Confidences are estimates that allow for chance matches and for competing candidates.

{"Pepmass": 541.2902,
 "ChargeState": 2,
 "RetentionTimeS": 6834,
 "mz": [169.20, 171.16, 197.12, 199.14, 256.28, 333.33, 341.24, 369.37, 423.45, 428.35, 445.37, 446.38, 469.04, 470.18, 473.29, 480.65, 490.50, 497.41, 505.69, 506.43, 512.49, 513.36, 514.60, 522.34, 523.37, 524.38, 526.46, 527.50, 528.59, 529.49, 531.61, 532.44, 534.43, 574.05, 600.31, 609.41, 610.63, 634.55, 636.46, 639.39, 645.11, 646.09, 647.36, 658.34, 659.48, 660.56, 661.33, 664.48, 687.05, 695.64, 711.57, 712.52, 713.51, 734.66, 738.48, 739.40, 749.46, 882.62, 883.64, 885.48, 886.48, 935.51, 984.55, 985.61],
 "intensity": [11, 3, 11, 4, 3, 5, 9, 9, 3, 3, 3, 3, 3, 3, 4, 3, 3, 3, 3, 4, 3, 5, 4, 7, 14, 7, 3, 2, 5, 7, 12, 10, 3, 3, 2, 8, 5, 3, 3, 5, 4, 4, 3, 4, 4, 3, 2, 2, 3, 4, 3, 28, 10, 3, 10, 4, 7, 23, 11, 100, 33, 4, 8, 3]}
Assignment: PVFEYLWK, 99%
PTMs: none | Molecular formula: C56H76N10O12 | Monoisotopic mass: 1080.5644 Da | Cleavages seen: 7 of 7 | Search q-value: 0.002 | Residues the ladder does not order: none
Annotated peaks: {"a2": 169.20, "b2": 197.12, "y2": 333.33, "y3-H2O": 428.35, "y3": 446.38, "b4": 473.29, "y4": 609.41, "b5": 636.46, "y5": 738.48, "y5 13C": 739.40, "b6": 749.46, "y6": 885.48, "y6 13C": 886.48, "b7": 935.51, "y7": 984.55, "y7 13C": 985.61}

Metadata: Derived from Magallana gigas. Sample details: material: gill mitochondria; extract: phosphoprotein-enriched mitochondrial proteins. Enzyme used for proteolysis: trypsin. Ions fragmented via CID. Low-resolution MS/MS; allow 0.5 m/z on fragment masses.